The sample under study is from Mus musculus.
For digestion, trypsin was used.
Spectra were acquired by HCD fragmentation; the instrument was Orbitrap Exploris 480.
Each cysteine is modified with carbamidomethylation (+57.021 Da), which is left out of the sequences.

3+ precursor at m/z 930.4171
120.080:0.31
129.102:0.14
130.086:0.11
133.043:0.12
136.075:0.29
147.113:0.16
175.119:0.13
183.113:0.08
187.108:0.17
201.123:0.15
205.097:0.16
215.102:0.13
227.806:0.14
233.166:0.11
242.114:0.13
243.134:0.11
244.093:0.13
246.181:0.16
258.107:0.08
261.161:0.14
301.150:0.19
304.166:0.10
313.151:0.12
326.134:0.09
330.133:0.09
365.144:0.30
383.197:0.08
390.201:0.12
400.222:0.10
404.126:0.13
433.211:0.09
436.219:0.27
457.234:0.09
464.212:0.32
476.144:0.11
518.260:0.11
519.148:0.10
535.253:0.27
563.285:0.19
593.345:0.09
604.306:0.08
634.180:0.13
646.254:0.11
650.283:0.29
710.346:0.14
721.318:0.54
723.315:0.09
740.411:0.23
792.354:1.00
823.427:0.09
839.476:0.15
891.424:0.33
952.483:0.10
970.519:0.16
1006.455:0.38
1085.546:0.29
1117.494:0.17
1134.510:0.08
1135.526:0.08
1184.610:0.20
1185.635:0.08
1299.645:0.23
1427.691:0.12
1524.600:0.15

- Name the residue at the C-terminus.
  The residue is lysine (K).

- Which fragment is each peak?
  y1 147.113, y2 246.181, y4 535.253, y5 650.283, y6 721.318, y7 792.354, y8 891.424, y9 1006.455, y10 1134.510, y13 1524.600, b3 365.144, b4 464.212, b5 563.285, b6 710.346, b7 823.427, b8 952.483, y1-H2O 129.102, y1-NH3 130.086, y10-NH3 1117.494, a4 436.219, int(VD-CO) 187.108, int(VD) 215.102, int(FL-CO) 233.166, int(LE) 243.134, int(QD) 244.093, int(AAD) 258.107, int(FL) 261.161, int(SNV) 301.150, int(FLE) 390.201, int(SNVV) 400.222, int(DCQ) 404.126, int(ADCE) 476.144, int(DDCQ) 519.148, immonium F 120.080, immonium C(cam) 133.043, immonium Y 136.075

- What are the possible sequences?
  YSNVVFLEVDVDDCQDVAADCEVK [99%]
Looks chimeric with: FGVEQDVDMVFASFIR, charge 2, m/z 930.45; its peaks: y1 175.119, b2 205.097, b3 304.166, b4 433.211, y5 593.345, y6 740.411, y7 839.476, y8 970.519, y9 1085.546, y10 1184.610, y11 1299.645, y12 1427.691